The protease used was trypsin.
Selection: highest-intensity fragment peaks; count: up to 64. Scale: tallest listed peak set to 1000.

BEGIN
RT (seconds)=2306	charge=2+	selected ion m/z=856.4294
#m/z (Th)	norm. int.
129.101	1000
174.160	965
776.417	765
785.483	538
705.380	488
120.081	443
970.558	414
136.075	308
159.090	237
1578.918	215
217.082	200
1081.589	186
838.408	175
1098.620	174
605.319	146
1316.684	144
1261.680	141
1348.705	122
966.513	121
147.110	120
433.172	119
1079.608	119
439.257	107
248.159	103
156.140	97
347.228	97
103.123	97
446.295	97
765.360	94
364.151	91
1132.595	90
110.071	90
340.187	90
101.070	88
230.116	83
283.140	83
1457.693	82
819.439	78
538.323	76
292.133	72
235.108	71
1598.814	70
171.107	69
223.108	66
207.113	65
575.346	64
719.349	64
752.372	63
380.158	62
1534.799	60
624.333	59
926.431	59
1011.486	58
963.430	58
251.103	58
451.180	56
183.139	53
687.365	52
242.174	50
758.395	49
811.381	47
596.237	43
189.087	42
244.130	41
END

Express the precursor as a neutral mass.
1710.844 Da, the result of (m/z minus 1.00728) times 2.

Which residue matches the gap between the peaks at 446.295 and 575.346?
The difference is 129.051, which corresponds to glutamate (E), residue mass 129.043.

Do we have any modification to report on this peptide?
No modification to report.

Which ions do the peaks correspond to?
248.159 is y2+ | 347.228 is y3+ | 446.295 is y4+ | 575.346 is y5+ | 785.483 is y7+ | 970.558 is y9+ | 1098.620 is y10+ | 1261.680 is y11+ | 1348.705 is y12+ | 217.082 is b2+ | 364.151 is b3+ | 451.180 is b4+ | 129.101 is y1-H2O+ | 1081.589 is y10-NH3+ | 433.172 is b4-H2O+ | 596.237 is b5-H2O+ | 189.087 is a2+ | 283.140 is int GQP | 340.187 is int PLE | 439.257 is int PLEV | 538.323 is int PLEVV | 101.070 is Q immonium | 120.081 is F immonium | 136.075 is Y immonium

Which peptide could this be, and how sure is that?
TDFSYQGQPLEVVTK
Chance of being right: 0.99

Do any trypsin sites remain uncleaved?
Missed cleavages: none.

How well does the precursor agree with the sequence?
The deviation from the calculated m/z of 856.4305 is -1.3 ppm.

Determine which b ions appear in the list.
b2, b3 and b4.